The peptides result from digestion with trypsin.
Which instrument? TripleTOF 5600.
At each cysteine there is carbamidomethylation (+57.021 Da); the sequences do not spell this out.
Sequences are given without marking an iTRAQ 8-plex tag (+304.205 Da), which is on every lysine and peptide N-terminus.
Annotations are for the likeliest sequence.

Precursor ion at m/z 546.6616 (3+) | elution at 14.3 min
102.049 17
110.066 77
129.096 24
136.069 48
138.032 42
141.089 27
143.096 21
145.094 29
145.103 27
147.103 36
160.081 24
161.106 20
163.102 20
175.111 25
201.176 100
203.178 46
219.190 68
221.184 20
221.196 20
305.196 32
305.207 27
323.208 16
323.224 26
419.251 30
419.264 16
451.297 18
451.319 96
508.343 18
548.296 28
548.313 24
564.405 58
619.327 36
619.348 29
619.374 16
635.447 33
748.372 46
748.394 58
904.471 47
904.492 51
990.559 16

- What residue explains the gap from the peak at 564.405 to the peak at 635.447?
  The spacing comes out at 71.042. That corresponds to alanine (A), residue mass 71.037.

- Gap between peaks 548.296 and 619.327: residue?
  gap=71.031; residue=alanine (A); residue mass=71.037

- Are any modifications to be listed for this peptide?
  No, nothing to report.

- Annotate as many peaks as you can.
  451.319 (y(1)); 564.405 (y(2)); 635.447 (y(3)); 419.251 (b(1)); 548.296 (b(2)); 619.327 (b(3)); 748.372 (b(4)); 904.471 (b(6))

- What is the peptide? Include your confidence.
  NEAEVGVALK
Chance of being right: 0.99
Lower-ranked matches: n/a

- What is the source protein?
  NADP-dependent oxidoreductase domain-containing protein (Ahy_B03g068028, A0A445A8S3), residues 265 to 274 (shared; other genes: 1).

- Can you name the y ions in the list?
  y1, y2 and y3.